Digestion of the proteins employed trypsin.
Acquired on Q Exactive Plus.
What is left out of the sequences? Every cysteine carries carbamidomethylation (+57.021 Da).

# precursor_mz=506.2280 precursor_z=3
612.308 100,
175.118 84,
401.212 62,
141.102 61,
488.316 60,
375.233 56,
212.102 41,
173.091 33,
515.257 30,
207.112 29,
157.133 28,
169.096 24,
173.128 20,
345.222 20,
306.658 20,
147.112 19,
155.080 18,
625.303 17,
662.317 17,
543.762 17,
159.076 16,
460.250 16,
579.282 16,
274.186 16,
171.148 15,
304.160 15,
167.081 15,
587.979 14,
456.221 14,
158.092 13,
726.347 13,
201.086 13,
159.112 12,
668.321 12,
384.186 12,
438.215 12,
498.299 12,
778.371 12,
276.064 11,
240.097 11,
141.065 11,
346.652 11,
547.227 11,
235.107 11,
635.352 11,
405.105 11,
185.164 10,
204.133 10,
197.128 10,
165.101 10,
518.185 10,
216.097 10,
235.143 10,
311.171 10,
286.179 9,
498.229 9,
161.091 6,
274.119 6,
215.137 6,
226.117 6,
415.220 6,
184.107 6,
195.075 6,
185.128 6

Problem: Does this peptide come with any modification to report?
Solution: No, none to report.

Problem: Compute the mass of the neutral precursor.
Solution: Subtract 1.00728 from the m/z and multiply the result by 3: 1515.662 Da.

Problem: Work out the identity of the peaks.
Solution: 175.118 = y1; 304.160 = y2; 401.212 = y3; 515.257 = y4; 612.308 = y5; 306.658 = y5^2+; 726.347 = y6; 274.119 = b2; 518.185 = b4; 158.092 = y1-17; 384.186 = y3-17; 498.229 = y4-17; 405.105 = int(CDE)

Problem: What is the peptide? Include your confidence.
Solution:
  LCDETATNPNPER: confident, 99%

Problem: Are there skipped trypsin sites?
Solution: No missed cleavages.

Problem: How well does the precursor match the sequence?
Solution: The theoretical value, m/z 506.2281, yields a relative error of -0.1 ppm.